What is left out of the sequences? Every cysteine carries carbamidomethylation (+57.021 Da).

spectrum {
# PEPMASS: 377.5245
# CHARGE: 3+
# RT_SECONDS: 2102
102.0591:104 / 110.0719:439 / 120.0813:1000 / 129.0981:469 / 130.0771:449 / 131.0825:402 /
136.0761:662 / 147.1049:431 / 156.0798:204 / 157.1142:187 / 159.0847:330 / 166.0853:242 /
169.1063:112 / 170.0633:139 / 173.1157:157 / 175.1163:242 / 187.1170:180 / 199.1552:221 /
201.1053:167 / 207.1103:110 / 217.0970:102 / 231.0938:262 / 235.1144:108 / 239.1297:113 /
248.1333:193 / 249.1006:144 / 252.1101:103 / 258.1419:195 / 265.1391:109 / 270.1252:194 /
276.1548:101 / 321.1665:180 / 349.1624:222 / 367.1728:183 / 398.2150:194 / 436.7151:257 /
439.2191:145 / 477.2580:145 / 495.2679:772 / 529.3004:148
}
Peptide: SAGSFSVPGGHK - less likely, 35%
Neutral mass: 1129.552 Da
Fragment assignments:
110.0719 → imm(H)
120.0813 → imm(F)
131.0825 → a2
248.1333 → y5^2+
252.1101 → internal GGH
349.1624 → internal PGGH
398.2150 → y4
495.2679 → y5

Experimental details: The sample is from Homo sapiens. The study asks whether the salivary proteome differs between Parkinson's disease patients and age- and sex-matched healthy controls, as a potential source of biomarkers. Saliva from 24 patients and 15 controls was analysed by label-free LC-MS/MS, and upstream regulators were predicted. Recorded for this sample: material: saliva. Cleaved with trypsin. Source instrument: Q Exactive.